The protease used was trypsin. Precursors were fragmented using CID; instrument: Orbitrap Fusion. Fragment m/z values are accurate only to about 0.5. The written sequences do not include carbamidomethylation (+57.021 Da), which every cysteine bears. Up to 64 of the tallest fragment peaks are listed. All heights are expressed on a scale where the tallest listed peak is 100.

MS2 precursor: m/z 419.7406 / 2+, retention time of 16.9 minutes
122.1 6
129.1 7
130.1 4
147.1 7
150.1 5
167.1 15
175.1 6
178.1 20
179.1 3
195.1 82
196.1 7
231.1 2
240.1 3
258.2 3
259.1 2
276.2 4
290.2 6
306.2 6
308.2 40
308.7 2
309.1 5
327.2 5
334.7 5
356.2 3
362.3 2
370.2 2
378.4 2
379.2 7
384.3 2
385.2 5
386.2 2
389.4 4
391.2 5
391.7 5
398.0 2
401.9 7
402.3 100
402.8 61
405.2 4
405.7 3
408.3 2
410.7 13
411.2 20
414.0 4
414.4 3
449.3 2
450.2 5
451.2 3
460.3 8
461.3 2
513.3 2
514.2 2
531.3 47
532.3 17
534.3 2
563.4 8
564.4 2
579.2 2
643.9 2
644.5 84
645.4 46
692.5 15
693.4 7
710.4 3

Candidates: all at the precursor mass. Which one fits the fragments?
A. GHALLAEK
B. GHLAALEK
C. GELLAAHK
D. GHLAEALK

Answer: B
Ion matches (b and y): 10 for A, 14 for B, 3 for C and 12 for D.

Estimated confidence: 0.99
Peak assignments: 147.1 (y1), 276.2 (y2), 389.4 (y3), 460.3 (y4), 531.3 (y5), 644.5 (y6), 195.1 (b2), 308.2 (b3), 379.2 (b4), 450.2 (b5), 563.4 (b6), 692.5 (b7), 129.1 (y1-H2O), 513.3 (y5-H2O), 178.1 (b2-NH3), 290.2 (b3-H2O), 167.1 (a2), 410.7 (precursor-H2O 2+), 461.3 (y4 iso1), 532.3 (y5 iso1), 564.4 (b6 iso1), 645.4 (y6 iso1), 693.4 (b7 iso1)